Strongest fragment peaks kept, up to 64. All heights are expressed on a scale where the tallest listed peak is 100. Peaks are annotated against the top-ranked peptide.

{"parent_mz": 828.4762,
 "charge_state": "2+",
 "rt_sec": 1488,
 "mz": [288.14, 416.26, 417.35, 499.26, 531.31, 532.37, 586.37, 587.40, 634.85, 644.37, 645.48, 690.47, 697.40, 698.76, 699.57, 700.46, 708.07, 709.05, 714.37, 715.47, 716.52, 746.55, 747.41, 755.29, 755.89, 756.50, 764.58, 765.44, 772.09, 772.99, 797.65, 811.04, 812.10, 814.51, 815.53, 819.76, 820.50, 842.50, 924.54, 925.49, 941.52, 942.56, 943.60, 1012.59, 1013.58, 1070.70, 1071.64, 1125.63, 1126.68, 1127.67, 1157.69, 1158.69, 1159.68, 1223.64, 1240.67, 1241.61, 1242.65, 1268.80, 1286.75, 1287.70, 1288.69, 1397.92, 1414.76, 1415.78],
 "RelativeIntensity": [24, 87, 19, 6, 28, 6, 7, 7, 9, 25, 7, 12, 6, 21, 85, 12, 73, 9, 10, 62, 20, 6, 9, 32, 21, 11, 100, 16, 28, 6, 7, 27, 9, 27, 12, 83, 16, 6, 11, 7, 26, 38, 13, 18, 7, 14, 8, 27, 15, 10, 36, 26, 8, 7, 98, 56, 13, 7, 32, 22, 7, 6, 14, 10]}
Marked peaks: b11 at 1240.67, y3 at 416.26, parent-18^2 at 819.76, y12^2 at 708.07, y6 at 715.47, b11 isotope at 1241.61, y8 at 942.56, y10 at 1157.69, y11 at 1286.75, y4 at 531.31, y13^2 at 772.09, b10 at 1125.63, y7 at 814.51, y10 isotope at 1158.69, b8 at 941.52, y5 at 644.37, y11 isotope at 1287.70, y6 isotope at 716.52, y3 isotope at 417.35, b9 at 1012.59, b10 isotope at 1126.68, y12 at 1414.76, y9 at 1070.70, y8 isotope at 943.60, y7 isotope at 815.53, y8-18 or b8-17 at 924.54, y12 isotope at 1415.78, b6 at 714.37, y11-18^2 at 634.85, y9 isotope at 1071.64, y5 isotope at 645.48, b5 at 586.37, b9 isotope at 1013.58, b11-17 at 1223.64, y11-18 at 1268.80, y4 isotope at 532.37, b7 at 842.50, b4 at 499.26
Possible sequences: {"LKQESQQVALDLRK": "confident"}
Modified residues: none; Mass error: +0.7 ppm; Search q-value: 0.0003; Neutral mass: 1654.938 Da; Order taken from the database: L12-K14

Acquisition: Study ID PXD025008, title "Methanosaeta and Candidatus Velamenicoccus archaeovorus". Recorded for this sample: run type: fraction series; organism: Methanosaeta and Candidatus Velamenicoccus archaeovorus (enrichment culture); material: cells; medium: methanogenic medium with limonene as carbon source; extract: 10 000 S pellet (10kS cells); fraction: gel slice 10. Enzyme: trypsin. The peptide ions were fragmented by CID; the mass spectrometer was LTQ Orbitrap Velos. Fragment tolerance: 0.5 m/z.